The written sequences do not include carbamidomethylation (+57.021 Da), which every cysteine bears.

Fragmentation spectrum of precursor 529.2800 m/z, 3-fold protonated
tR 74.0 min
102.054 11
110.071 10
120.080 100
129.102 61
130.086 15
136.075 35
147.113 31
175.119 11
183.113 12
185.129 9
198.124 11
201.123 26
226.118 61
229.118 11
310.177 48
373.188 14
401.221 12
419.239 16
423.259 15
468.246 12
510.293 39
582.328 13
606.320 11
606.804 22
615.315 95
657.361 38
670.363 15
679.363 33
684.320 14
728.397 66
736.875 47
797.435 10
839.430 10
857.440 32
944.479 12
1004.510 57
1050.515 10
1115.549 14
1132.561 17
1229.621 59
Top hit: LDKPQFEAFSLYK
Match confidence: 0.99
Modified residues: none
Theoretical neutral mass: 1584.8188 Da
Matched intensity: 86%
Bond coverage: 12 of 12
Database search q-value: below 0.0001
Species: Toxoplasma gondii
Observed mass: 1584.818 Da
Residues the ladder does not order: none
What each peak is:
102.054 imm. E
120.080 imm. F
129.102 y1-H2O
130.086 y1-NH3
136.075 imm. Y
147.113 y1
198.124 internal-PQ-CO
201.123 a2
226.118 internal-PQ
229.118 b2
310.177 y2
373.188 internal-PQF
423.259 y3
510.293 y4
582.328 b5
606.804 y10-NH3(2+)
615.315 y10(2+)
657.361 y5
679.363 y11(2+)
728.397 y6
736.875 y12(2+)
839.430 y7-H2O
857.440 y7
1004.510 y8
1115.549 y9-NH3
1132.561 y9
1229.621 y10

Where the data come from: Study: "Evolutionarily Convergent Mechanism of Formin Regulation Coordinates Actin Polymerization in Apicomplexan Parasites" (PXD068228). In terms of species, the sample is from Toxoplasma gondii ME49. enzyme=trypsin. Mass spectrometer used: Orbitrap Eclipse.